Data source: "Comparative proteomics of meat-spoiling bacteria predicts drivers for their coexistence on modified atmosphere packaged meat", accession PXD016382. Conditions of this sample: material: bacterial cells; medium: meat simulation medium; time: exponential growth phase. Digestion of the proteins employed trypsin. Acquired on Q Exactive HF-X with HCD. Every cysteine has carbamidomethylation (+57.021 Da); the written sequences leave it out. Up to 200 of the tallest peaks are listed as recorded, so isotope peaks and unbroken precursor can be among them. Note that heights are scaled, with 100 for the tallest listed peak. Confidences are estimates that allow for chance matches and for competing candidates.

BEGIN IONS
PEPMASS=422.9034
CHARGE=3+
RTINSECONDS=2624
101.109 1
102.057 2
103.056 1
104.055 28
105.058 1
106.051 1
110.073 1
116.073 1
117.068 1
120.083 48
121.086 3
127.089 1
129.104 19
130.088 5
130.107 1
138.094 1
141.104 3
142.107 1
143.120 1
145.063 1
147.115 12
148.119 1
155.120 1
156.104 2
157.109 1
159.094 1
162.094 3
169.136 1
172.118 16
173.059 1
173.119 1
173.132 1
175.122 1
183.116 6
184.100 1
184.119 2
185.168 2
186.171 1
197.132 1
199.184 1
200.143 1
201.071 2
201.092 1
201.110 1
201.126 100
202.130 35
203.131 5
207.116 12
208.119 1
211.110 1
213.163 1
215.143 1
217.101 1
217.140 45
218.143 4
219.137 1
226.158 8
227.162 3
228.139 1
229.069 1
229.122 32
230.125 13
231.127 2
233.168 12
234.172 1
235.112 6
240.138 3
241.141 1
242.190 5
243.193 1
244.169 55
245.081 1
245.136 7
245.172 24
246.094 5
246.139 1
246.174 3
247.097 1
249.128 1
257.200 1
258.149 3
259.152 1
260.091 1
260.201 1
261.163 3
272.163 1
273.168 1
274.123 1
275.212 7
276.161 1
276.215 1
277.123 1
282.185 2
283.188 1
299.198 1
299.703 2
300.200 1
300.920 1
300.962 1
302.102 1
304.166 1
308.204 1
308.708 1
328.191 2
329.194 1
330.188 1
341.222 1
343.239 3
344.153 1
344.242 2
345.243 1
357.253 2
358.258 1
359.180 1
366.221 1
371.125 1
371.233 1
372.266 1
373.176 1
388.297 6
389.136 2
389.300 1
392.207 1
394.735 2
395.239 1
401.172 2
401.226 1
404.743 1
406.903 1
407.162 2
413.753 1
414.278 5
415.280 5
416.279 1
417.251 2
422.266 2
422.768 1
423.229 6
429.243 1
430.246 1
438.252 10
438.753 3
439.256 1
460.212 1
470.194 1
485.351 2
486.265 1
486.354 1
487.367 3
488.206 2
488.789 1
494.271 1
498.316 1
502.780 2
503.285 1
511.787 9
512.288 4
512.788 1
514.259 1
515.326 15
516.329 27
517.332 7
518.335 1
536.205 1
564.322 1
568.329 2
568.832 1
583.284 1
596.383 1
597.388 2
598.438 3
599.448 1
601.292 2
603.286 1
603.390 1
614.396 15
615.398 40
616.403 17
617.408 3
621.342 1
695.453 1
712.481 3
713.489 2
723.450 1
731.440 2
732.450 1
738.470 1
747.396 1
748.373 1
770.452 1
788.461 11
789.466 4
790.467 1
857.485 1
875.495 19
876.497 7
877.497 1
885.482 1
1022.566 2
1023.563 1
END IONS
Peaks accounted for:
* 147.12 = y1
* 275.21 = y2
* 388.30 = y3
* 487.37 = y4
* 308.71 = y5++
* 731.44 = y6
* 366.22 = y6++
* 788.46 = y7
* 394.74 = y7++
* 875.50 = y8
* 438.25 = y8++
* 1022.57 = y9
* 511.79 = y9++
* 568.33 = y10++
* 245.14 = b2
* 392.21 = b3
* 129.10 = y1-H2O
* 130.09 = y1-NH3
* 257.20 = y2-H2O
* 299.70 = y5-H2O++
* 770.45 = y7-H2O
* 857.49 = y8-H2O
* 429.24 = y8-H2O++
* 502.78 = y9-H2O++
* 217.14 = a2
* 260.09 = internal SGD
* 302.10 = internal GDE
* 344.15 = internal DEV
* 389.14 = internal SGDE
* 401.17 = internal GDEV
* 407.16 = internal FSGD
* 101.11 = K immonium
* 102.06 = E immonium
* 104.06 = M immonium
* 120.08 = F immonium
* 105.06 = M immonium isotope
* 121.09 = F immonium isotope
* 130.11 = y1-H2O isotope
* 148.12 = y1 isotope
* 218.14 = a2 isotope
* 246.14 = b2 isotope
* 276.22 = y2 isotope
* 389.30 = y3 isotope
* 395.24 = y7++ isotope
* 438.75 = y8++ isotope
* 439.26 = y8++ 2nd isotope
* 503.29 = y9-H2O++ isotope
* 512.29 = y9++ isotope
* 512.79 = y9++ 2nd isotope
* 568.83 = y10++ isotope
* 732.45 = y6 isotope
* 789.47 = y7 isotope
* 790.47 = y7 2nd isotope
* 876.50 = y8 isotope
* 877.50 = y8 2nd isotope
* 1023.56 = y9 isotope
Peptide: MLFSGDEVLKK - fairly confident
Calculated monoisotopic mass: 1265.6690 Da
Mass error: +15.3 ppm
Share of listed intensity explained: 32%
Cleavages seen: 10 of 10
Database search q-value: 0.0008
Protein: ABC transporter ATP-binding protein (ykpA, A0A1D2KY73)
Location: 426-436
Taxon: Brochothrix thermosphacta
Neutral mass: 1265.688 Da
Order not fixed by the main ion series: none
Probably mixed in: DLVTGLPK [z=2] - b2 229.12, y2 244.17, b3 328.19, y3 357.25, y4 414.28, b5 486.27, y5 515.33, y6 614.40